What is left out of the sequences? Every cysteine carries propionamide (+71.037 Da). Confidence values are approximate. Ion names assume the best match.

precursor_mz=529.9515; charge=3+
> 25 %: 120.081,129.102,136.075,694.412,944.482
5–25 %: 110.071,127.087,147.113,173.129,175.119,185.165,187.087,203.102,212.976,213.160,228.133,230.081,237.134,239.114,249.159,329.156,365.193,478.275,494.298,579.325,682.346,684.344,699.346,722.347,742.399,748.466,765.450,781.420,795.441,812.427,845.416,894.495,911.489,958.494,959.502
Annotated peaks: 147.113: y1, 494.298: y4, 694.412: y6, 765.450: y7, 237.134: b2, 365.193: b3, 478.275: b4, 722.347: b6, 129.102: y1-H2O, 110.071: imm(H), 120.081: imm(F)
Best hit: VHQLEDTASLFSLK, almost certain, 99%
Mods: none; Chemical formula: C71H114N18O23; Theoretical neutral mass: 1586.8304 Da; Explained intensity: 32%; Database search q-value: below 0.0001; Source protein: cyclin-dependent kinase (CDK18, A0AAF6DLR2); Position in protein: 445-458; Protein's organism: Bos taurus; Observed mass: 1586.833 Da; Order not shown by the fragments: V1-H2, E5-D6, S9-L10, F11-L13

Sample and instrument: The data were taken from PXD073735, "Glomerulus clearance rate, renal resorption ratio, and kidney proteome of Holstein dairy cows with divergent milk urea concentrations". Taxon: Bos taurus. Conditions of this sample: strain: German Holstein; material: kidney cortex and medulla; medium: total mixed ration, 15% crude protein. The peptides come from proteins digested with trypsin. Tandem mass spectra were obtained on Q Exactive HF.